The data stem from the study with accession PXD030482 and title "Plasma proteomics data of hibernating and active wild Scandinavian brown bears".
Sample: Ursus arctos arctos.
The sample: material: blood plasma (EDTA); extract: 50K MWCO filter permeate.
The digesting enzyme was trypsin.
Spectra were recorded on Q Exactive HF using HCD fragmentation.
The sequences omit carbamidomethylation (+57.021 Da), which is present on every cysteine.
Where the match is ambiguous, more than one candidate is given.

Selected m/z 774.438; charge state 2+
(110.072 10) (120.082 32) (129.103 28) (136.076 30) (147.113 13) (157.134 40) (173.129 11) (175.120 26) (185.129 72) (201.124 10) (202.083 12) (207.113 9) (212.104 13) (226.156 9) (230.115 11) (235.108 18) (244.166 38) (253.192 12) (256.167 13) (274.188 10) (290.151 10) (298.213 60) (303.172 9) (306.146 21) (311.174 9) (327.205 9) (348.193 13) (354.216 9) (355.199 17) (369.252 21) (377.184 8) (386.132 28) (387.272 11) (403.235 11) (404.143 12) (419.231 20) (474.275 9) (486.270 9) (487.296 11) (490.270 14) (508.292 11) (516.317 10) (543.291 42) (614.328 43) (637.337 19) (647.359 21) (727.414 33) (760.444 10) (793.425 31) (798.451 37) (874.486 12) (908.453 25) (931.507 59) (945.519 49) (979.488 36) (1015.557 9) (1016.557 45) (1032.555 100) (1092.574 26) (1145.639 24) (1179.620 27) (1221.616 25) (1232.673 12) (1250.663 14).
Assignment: ALLAYAFALAGNQPK, probability 0.99
Molecular formula: C73H114N18O19
Theoretical neutral mass: 1546.8508 Da
Bond coverage: 12 of 14
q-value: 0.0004
Identified fragments:
120.082 → immonium F
129.103 → y1-H2O
136.076 → immonium Y
147.113 → y1
157.134 → a2
185.129 → b2
207.113 → int(AY-CO)
226.156 → y2-H2O
235.108 → int(AY)
244.166 → y2
256.167 → int(ALA)
290.151 → int(AFA)
298.213 → b3
306.146 → int(AYA)
348.193 → int(LAY)
354.216 → y3-H2O
355.199 → y3-NH3
369.252 → b4
403.235 → int(AFAL)
419.231 → int(LAYA)
486.270 → y4
543.291 → y5
614.328 → y6
727.414 → y7
798.451 → y8
945.519 → y9
1016.557 → y10
1179.620 → y11
1250.663 → y12
Likely also present: DSNSLTGNIMEIVR (2+, m/z 774.89): y1 175.120, y2 274.188, y3 387.272, b4 404.143, y4 516.317, y5 647.359, y6 760.444, y7 874.486, y8 931.507, y9 1032.555, y10 1145.639, y11 1232.673